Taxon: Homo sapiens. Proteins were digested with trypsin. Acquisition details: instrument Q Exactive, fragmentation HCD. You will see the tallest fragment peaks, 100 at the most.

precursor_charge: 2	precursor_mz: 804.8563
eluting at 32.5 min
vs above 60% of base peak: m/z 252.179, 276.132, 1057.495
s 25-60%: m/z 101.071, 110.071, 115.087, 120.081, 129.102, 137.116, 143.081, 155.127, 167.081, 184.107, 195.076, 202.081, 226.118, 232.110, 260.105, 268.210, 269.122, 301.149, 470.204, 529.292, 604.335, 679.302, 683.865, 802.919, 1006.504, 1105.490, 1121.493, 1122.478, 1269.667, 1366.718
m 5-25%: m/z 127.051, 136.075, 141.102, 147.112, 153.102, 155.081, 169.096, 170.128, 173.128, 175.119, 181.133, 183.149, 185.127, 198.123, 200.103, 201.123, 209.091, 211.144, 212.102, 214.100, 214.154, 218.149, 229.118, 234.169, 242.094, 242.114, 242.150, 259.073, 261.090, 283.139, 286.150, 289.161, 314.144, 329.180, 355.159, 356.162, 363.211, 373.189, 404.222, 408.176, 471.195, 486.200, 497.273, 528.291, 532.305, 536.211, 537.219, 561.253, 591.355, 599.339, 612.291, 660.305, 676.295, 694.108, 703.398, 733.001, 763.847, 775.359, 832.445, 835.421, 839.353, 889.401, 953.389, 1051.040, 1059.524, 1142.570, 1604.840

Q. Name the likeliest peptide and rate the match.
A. QMLDPANYGTGM[Oxidation]ER[Label:13C(6)15N(4)], firm

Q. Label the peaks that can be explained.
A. 101.071 = a1+ | 136.075 = imm(Y) | 185.127 = y1+ | 232.110 = a2+ | 242.094 = b2-H2O+ | 260.105 = b2+ | 356.162 = b3-NH3+ | 373.189 = b3+ | 470.204 = b4-H2O+ | 471.195 = b4-NH3+ | 561.253 = y10++ | 676.295 = y6+ | 775.359 = y7-CH4SO+ | 839.353 = y7+ | 889.401 = y8-CH4SO+ | 953.389 = y8+ | 1057.495 = y10-CH4SO+ | 1121.493 = y10+

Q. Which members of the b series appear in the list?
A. b2 and b3.

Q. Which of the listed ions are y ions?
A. y1, y6, y7, y8 and y10.

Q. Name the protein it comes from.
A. Proliferation marker protein Ki-67 (MKI67, P46013), residues 2048 to 2061.